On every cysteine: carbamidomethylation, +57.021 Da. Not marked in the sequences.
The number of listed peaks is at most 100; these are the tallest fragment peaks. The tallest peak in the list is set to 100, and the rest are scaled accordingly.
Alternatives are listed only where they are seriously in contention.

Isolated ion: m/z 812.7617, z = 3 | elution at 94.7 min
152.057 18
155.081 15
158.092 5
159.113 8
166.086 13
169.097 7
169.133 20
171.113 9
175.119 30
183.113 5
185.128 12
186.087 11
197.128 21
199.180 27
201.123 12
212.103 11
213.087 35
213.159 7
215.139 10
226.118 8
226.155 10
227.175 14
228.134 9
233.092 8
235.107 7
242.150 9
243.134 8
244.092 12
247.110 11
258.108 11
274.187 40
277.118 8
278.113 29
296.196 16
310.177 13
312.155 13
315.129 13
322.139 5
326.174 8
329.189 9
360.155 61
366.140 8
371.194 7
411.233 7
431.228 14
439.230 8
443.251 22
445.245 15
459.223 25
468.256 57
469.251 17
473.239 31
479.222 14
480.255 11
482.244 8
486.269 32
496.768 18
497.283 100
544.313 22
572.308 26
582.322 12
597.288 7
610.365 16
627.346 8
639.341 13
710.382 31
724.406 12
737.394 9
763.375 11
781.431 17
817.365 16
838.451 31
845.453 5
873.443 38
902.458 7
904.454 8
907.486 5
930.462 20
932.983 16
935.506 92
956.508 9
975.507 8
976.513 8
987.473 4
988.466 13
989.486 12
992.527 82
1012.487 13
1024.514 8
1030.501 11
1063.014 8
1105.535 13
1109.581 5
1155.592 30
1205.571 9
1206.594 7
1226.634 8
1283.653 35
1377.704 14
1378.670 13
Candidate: VPDFIPKDQIGAYGPGGNIPAGPR (prob. 99%)
Mods: none | Formula: C111H170N30O32 | Calculated mass: 2435.2597 Da | Backbone bonds with an ion: 16 of 23 | Organism: Ruegeria pomeroyi | Measured neutral mass: 2435.263 Da | Order not fixed by the main ion series: V1-P2, P6-I10, P20-A21, G22-P23
Annotation: 158.092 = y1-NH3+, 169.133 = a2+, 175.119 = y1+, 197.128 = b2+, 212.103 = int(GPG), 226.118 = int(PAG), 242.150 = int(IGA), 312.155 = b3+, 329.189 = y3+, 360.155 = int(PDF), 431.228 = a4+, 439.230 = int(PGGNI), 459.223 = b4+, 468.256 = y10++, 473.239 = int(PDFI), 480.255 = y5-NH3+, 496.768 = y11++, 497.283 = y5+, 544.313 = a5+, 572.308 = b5+, 582.322 = int(PKDQI), 610.365 = y6+, 639.341 = int(PKDQIG), 724.406 = y7+, 781.431 = y8+, 838.451 = y9+, 932.983 = y19++, 935.506 = y10+, 975.507 = y11-NH3+, 976.513 = y11-NH3+ isotope, 992.527 = y11+, 1155.592 = y12+, 1226.634 = y13+, 1283.653 = y14+

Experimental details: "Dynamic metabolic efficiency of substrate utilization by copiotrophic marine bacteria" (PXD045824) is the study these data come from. Organisms in this study: Alteromonas macleodii and Ruegeria pomeroyi DSS-3. Sample conditions: strain: DSS-3; material: cells; medium: glucose + acetate. enzyme=trypsin. The measurements were made on Orbitrap Fusion.